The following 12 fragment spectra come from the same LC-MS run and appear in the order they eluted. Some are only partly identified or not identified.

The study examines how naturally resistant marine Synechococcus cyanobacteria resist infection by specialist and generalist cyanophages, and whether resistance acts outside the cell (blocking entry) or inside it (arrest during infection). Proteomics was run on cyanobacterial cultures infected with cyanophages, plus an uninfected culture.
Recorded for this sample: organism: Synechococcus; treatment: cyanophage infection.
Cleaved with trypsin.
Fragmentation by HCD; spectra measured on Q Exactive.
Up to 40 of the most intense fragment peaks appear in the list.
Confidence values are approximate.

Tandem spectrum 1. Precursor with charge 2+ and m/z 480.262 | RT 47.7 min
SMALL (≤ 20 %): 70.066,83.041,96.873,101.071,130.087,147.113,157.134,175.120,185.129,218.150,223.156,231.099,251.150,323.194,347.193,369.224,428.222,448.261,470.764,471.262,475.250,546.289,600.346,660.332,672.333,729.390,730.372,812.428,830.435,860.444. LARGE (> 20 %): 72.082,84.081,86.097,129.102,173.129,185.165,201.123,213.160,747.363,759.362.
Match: VLSNAQEAK
Match confidence: 0.99
Elemental formula: C40H70N12O15
Bonds covered: 8 of 8
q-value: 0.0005
Identified fragments:
72.082 → imm. V
84.081 → imm. K-17
86.097 → imm. L/I
101.071 → imm. Q
129.102 → y1-18
130.087 → y1-17
147.113 → y1
185.165 → a2
201.123 → y2-17
213.160 → b2
218.150 → y2
347.193 → y3
471.262 → precursor-18^2
475.250 → y4
546.289 → y5
660.332 → y6
747.363 → y7
860.444 → y8

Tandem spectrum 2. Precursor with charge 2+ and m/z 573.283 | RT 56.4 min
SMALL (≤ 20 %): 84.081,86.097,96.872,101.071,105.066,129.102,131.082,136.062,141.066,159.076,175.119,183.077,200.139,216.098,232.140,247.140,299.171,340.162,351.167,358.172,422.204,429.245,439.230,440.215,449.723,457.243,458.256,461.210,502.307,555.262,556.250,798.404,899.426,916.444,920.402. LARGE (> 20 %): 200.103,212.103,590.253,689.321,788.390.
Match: GTAQVVENDGR
Match confidence: 0.99
Elemental formula: C45H76N16O19
Bonds covered: 8 of 10
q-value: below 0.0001
Identified fragments:
101.071 → imm. Q
131.082 → a2
141.066 → b2-18
159.076 → b2
175.119 → y1
200.103 → int AQ
212.103 → b3-18
232.140 → y2
299.171 → int AQV
340.162 → b4-18
358.172 → b4
429.245 → a5
439.230 → b5-18
440.215 → b5-17
449.723 → y8-18^2
457.243 → b5
461.210 → y4
590.253 → y5
689.321 → y6
788.390 → y7
899.426 → y8-17
916.444 → y8

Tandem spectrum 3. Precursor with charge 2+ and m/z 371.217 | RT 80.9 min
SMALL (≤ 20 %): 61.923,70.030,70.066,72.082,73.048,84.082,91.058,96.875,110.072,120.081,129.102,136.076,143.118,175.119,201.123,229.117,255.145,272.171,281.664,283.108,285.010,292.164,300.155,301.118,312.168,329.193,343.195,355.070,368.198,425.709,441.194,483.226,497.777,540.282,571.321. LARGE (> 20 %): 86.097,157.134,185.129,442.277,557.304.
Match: AIDLGPR
Match confidence: 0.99
Elemental formula: C32H56N10O10
Bonds covered: 5 of 6
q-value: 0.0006
Identified fragments:
70.066 → imm. P
86.097 → imm. L/I
157.134 → a2
175.119 → y1
185.129 → b2
201.123 → int ID-28
229.117 → int ID
255.145 → y2-17
272.171 → y2
300.155 → b3
312.168 → y3-17
329.193 → y3
442.277 → y4
540.282 → y5-17
557.304 → y5

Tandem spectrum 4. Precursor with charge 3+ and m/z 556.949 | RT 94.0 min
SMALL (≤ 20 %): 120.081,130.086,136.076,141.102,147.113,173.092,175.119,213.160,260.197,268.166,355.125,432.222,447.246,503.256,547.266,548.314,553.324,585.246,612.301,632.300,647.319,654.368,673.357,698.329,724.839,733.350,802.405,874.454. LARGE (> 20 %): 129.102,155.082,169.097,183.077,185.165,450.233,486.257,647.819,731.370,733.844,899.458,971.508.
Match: HQSTMIPGYTHLQR
Match confidence: 0.90
Elemental formula: C72H113N23O21S
Bonds covered: 6 of 13
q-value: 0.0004
Identified fragments:
136.076 → imm. Y
175.119 → y1
486.257 → y8^2
553.324 → y4
585.246 → b5
654.368 → y5
698.329 → b6
874.454 → y7
971.508 → y8

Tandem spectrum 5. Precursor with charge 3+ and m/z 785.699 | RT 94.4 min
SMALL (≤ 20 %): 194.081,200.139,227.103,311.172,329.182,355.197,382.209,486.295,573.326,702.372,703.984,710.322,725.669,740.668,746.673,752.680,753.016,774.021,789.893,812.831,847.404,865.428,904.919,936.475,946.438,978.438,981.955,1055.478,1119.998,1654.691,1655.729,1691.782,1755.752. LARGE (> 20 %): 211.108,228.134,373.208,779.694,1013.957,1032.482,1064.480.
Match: VQTAM[+15.9949]DDGATRQEAYESIPEK
Match confidence: 0.99
Elemental formula: C97H155N27O39S
Bonds covered: 13 of 20
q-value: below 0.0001
Identified fragments:
200.139 → a2
211.108 → b2-17
227.103 → int PE
228.134 → b2
311.172 → b3-18
329.182 → b3
355.197 → y3-18
373.208 → y3
382.209 → b4-18
486.295 → y4
573.326 → y5
702.372 → y6
752.680 → y20^3
753.016 → y20^3 13C
779.694 → precursor-18^3
789.893 → y14^2
847.404 → y15^2
865.428 → y7
904.919 → y16^2
936.475 → y8
946.438 → y17-64^2
978.438 → y17^2
981.955 → y18-64^2
1013.957 → y18^2
1032.482 → y19-64^2
1055.478 → y19-18^2
1064.480 → y19^2
1119.998 → y20-17^2

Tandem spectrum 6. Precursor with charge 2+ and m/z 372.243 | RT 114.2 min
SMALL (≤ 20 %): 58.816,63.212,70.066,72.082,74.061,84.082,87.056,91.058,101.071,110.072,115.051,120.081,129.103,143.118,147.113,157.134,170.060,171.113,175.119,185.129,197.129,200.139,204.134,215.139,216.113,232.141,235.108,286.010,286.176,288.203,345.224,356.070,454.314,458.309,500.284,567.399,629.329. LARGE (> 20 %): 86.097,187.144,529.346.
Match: TIVAALR
Match confidence: 0.45
Not ruled out: anything else (prob. 0.55)
Identified fragments:
72.082 → imm. V
74.061 → a1
86.097 → imm. L/I
143.118 → int VA-28
157.134 → int AL-28
171.113 → int VA
175.119 → y1
185.129 → int AL
187.144 → a2
197.129 → b2-18
215.139 → b2
288.203 → y2
529.346 → y5

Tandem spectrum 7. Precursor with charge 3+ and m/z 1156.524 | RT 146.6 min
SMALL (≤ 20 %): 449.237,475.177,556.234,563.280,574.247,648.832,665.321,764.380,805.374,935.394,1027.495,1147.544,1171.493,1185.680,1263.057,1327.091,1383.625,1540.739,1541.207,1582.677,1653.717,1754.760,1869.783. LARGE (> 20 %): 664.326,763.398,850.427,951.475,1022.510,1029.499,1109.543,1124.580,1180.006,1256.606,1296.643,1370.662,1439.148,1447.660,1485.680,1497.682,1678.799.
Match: DTGNSVQLEDRHTDATDIDNFSATSITNNSTK
Match confidence: 0.90
Elemental formula: C140H223N43O60
Bonds covered: 8 of 31
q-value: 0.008
Identified fragments:
449.237 → y4
475.177 → b5
556.234 → b6-18
563.280 → y5
574.247 → b6
664.326 → y6
1327.091 → y24^2
1383.625 → y25^2
1439.148 → y26-17^2
1447.660 → y26^2
1540.739 → y28^2

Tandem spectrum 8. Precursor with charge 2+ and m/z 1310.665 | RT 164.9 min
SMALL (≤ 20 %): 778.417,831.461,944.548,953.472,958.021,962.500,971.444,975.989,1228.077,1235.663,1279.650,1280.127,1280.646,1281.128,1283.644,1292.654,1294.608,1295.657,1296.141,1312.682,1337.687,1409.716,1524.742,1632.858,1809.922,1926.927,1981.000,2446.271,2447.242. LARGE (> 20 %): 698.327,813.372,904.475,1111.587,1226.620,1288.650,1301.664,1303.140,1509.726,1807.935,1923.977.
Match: APGITSGNDSAPLRGDAYVTFGLGQR
Match confidence: 0.60
Not ruled out: anything else (prob. 0.40)
Identified fragments:
778.417 → y7
813.372 → b9
904.475 → y17^2
953.472 → y18-17^2
971.444 → b11
1111.587 → y10
1226.620 → y11
1283.644 → y12
1301.664 → precursor-18^2
1337.687 → b14
1509.726 → b16
1632.858 → y15-17
1807.935 → y17
1926.927 → b20-17

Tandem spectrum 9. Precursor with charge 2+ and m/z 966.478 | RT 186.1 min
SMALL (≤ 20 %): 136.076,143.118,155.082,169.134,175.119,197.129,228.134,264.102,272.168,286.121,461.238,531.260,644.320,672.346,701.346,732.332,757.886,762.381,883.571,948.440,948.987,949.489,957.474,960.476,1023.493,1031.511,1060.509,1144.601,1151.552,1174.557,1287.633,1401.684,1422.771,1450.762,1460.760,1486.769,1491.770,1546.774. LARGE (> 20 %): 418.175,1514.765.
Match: GRM[+15.9949]EELTGGLNLNLPGMGG
Match confidence: 0.90
Elemental formula: C79H134N24O28S2
Bonds covered: 7 of 18
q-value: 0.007
Identified fragments:
155.082 → int PG
228.134 → int LN
264.102 → y3
286.121 → int PGM
418.175 → y5
531.260 → y6
644.320 → b12^2
701.346 → b13^2
732.332 → b6
757.886 → b14^2
957.474 → precursor-18^2
1060.509 → b10
1174.557 → b11
1287.633 → b12
1401.684 → b13
1450.762 → b14-64
1486.769 → a14
1514.765 → b14

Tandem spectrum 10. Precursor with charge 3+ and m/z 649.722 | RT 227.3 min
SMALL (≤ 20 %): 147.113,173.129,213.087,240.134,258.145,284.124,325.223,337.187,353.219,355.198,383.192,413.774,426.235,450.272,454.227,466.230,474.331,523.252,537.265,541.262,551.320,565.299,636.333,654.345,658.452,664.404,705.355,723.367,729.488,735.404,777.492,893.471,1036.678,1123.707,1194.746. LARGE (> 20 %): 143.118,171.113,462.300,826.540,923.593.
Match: AVSIPDAVASLPPAALTLLK
Match confidence: 0.99
Elemental formula: C90H155N21O26
Bonds covered: 12 of 19
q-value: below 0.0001
Identified fragments:
143.118 → a2
147.113 → y1
171.113 → b2
213.087 → int PD
240.134 → b3-18
258.145 → b3
284.124 → int PDA
337.187 → int PPAA
353.219 → b4-18
383.192 → int PDAV
413.774 → y8^2
450.272 → b5-18
454.227 → int PDAVA
462.300 → y9^2
474.331 → y4
541.262 → int PDAVAS
551.320 → int PPAALT
565.299 → b6-18
636.333 → b7-18
654.345 → b7
658.452 → y6
729.488 → y7
735.404 → b8-18
826.540 → y8
893.471 → b10-18
923.593 → y9
1036.678 → y10
1123.707 → y11
1194.746 → y12

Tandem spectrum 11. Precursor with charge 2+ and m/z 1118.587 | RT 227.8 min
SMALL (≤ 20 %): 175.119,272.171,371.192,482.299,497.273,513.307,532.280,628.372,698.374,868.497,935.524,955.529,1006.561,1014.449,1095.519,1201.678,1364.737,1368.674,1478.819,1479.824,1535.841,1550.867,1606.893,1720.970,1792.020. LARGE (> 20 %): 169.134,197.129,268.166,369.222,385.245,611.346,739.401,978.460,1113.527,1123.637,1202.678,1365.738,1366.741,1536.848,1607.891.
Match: YLSSVMFADVPTGIIEQPVAV
Match confidence: 0.90
Elemental formula: C103H162N22O31S
Bonds covered: 5 of 20
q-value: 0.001
Identified fragments:
268.166 → int PVA
371.192 → int IEQ
385.245 → y4
482.299 → int PTGII
513.307 → y5
532.280 → b5-18
868.497 → y8
1014.449 → b9
1095.519 → b10-18
1113.527 → b10
1123.637 → y11
1368.674 → b13

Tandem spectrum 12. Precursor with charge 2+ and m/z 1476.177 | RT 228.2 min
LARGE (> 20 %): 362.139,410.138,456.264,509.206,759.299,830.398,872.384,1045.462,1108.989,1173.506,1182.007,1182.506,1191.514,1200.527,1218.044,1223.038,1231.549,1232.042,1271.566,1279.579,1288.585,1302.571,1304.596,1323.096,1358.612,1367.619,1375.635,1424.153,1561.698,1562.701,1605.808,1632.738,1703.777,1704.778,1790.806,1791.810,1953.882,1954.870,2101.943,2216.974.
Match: KMPVTTGDC[+57.0215]SNIAGEAASYFDM[+15.9949]VISAIS
Match confidence: 0.90
Elemental formula: C125H199N31O45S3
Bonds covered: 11 of 27
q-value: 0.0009
Identified fragments:
362.139 → int DM[+15.9949]V
410.138 → int FDM[+15.9949]
456.264 → b4
509.206 → int FDM[+15.9949]V
1173.506 → b11-18
1182.007 → b22^2
1182.506 → b22^2 13C
1191.514 → b11
1231.549 → b23^2
1232.042 → b23^2 13C
1304.596 → b12
1358.612 → b13-17
1375.635 → b13
1561.698 → b15
1562.701 → b15 13C
1632.738 → b16
1703.777 → b17
1704.778 → b17 13C
1790.806 → b18
1791.810 → b18 13C
1953.882 → b19
1954.870 → b19 13C